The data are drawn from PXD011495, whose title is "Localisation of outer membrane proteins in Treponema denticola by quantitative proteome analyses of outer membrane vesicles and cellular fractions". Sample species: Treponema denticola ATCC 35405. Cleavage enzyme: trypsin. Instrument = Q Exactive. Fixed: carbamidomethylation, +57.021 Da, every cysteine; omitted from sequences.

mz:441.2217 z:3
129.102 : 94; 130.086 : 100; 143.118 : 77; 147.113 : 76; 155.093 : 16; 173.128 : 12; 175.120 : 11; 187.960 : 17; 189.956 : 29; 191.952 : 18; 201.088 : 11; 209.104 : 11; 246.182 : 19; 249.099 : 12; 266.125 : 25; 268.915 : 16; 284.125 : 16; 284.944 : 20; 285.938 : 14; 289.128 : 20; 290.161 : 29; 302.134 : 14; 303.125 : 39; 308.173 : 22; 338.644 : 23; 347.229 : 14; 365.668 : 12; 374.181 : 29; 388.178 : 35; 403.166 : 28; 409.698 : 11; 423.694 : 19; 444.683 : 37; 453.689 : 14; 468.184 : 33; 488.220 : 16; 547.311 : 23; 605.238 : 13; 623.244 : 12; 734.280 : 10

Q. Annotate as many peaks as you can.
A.
  147.113 y1 +K
  246.182 y2 +V
  347.229 y3 +T
  547.311 y5 +AE
  308.173 b3 +GLH
  388.178 b7++
  423.694 b8++ +A
  488.220 b9++ +E
  129.102 y1-H2O
  130.086 y1-NH3
  290.161 b3-H2O
  143.118 a2
  201.088 internal AE
  209.104 internal HA
  266.125 internal HQ
  284.125 internal AET-H2O
  302.134 internal AET
  468.184 internal HQSD

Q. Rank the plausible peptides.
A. GLHQSDHAETVK
Est. probability: 99%

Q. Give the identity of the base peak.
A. At m/z 130.086 the ion is y1-NH3, which denotes the last residue (K), charge 1+ after loss of ammonia.

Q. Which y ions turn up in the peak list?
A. y1, y2, y3 and y5.

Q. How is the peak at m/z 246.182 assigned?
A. m/z 246.182 is labelled y2, which refers to the last 2 residues (VK), charge 1+.

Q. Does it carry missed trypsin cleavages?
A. Zero missed sites.